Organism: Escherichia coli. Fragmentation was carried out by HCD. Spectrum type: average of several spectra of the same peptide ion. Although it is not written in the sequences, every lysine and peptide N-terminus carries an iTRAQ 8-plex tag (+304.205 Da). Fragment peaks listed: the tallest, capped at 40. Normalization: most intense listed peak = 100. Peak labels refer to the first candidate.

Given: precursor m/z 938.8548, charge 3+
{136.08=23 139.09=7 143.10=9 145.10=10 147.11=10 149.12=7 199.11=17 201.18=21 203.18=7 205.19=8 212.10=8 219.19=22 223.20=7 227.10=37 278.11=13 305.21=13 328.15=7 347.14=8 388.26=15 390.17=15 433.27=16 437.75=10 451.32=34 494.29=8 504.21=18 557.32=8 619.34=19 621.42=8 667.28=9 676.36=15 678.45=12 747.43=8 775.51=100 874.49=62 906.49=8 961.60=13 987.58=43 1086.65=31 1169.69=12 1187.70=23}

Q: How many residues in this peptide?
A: Number of residues: 21.

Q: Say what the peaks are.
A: 136.08 -> immonium Y; 199.11 -> internal TP; 212.10 -> internal PGG; 227.10 -> internal PE; 278.11 -> internal YN; 305.21 -> intact tag; 328.15 -> internal TPE; 388.26 -> y5++; 390.17 -> internal PEY; 433.27 -> b1; 451.32 -> y1; 504.21 -> internal PEYN; 619.34 -> b3; 621.42 -> y3; 667.28 -> internal PEYNY; 676.36 -> b4; 678.45 -> y4; 775.51 -> y5; 874.49 -> b6; 961.60 -> y7; 987.58 -> b7; 1086.65 -> b8; 1169.69 -> b9-H2O; 1187.70 -> b9

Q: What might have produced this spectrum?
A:
1) QADGVVIVTPEYNYSVPGGLK	0.99

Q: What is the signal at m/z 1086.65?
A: The peak at m/z 1086.65 is assigned to b8, which represents the first 8 residues (QADGVVIV), charge 1+.

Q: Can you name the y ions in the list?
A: y1, y3, y4, y5 and y7.